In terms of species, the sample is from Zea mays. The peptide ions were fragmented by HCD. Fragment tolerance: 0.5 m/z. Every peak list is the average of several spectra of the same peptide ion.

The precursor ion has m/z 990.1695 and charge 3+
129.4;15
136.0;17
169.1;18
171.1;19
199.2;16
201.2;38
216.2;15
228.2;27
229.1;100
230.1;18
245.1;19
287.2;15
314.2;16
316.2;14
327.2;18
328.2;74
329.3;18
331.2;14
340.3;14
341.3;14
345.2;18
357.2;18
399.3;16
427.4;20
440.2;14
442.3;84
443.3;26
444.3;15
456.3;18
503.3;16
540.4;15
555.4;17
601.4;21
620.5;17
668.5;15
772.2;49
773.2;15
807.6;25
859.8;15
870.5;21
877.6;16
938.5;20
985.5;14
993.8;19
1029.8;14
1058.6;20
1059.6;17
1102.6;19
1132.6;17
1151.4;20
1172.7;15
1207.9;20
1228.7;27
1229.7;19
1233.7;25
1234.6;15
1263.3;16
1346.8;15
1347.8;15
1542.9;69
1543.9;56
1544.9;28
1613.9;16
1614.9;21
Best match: VEVVQLDEASGDIAPVLTFDHQYPPTK
Confidence: secure
Molecular formula: C134H206N32O44
Bonds covered: 15 of 26
Order not fixed by the main ion series: V1-E2, D7-A9, S10-I13, P15-V16, H21-Y23, P25-K27
Peaks accounted for:
345.2 → y3
442.3 → y4
870.5 → y7
985.5 → y8
1132.6 → y9
1233.7 → y10
1346.8 → y11
1542.9 → y13
772.2 → y13^2
1613.9 → y14
807.6 → y14^2
993.8 → y18^2
1151.4 → y21^2
1207.9 → y22^2
229.1 → b2
328.2 → b3
427.4 → b4
555.4 → b5
668.5 → b6
327.2 → y3-18
201.2 → a2
399.3 → a4
136.0 → immonium Y
443.3 → y4 iso1
1234.6 → y10 iso1
1347.8 → y11 iso1
1543.9 → y13 iso1